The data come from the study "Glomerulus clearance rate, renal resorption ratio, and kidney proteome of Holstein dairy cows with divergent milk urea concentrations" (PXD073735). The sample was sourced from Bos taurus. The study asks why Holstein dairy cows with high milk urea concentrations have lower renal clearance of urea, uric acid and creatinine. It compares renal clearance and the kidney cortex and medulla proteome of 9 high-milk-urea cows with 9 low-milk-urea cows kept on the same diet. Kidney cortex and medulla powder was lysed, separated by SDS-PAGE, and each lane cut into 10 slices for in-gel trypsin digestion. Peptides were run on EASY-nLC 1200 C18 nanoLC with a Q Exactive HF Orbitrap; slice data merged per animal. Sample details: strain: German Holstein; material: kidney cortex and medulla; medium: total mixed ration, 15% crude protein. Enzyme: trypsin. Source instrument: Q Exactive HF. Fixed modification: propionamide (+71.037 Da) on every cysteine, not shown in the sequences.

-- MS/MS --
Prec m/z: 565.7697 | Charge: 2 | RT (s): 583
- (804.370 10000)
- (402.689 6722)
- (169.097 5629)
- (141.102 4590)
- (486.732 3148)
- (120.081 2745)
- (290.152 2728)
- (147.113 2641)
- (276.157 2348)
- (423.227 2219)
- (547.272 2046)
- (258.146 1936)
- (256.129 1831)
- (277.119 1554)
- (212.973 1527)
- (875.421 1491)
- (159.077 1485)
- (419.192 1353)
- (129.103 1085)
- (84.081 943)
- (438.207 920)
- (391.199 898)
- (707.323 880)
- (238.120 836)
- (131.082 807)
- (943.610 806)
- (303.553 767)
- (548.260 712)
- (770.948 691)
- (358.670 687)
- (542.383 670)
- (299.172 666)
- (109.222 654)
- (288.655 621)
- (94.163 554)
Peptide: ASPAPSESQEK [very high, 99%]
Mods: none
Chemical formula: C46H75N13O20
Error: -0.3 ppm
Explained intensity: 68%
Specificity: one end was not made by the enzyme
Residues whose order the peaks leave open: A1-S2, S6-Q9
What each peak is: immonium K-NH3 at 84.08, y1-H2O at 129.10, a2 at 131.08, int PA-CO at 141.10, y1 at 147.11, b2 at 159.08, int PA at 169.10, b3-H2O at 238.12, b3 at 256.13, y2-H2O at 258.15, y2 at 276.16, y7++ at 402.69, y8++ at 438.21, y9++ at 486.73, y6 at 707.32, y7 at 804.37, y8 at 875.42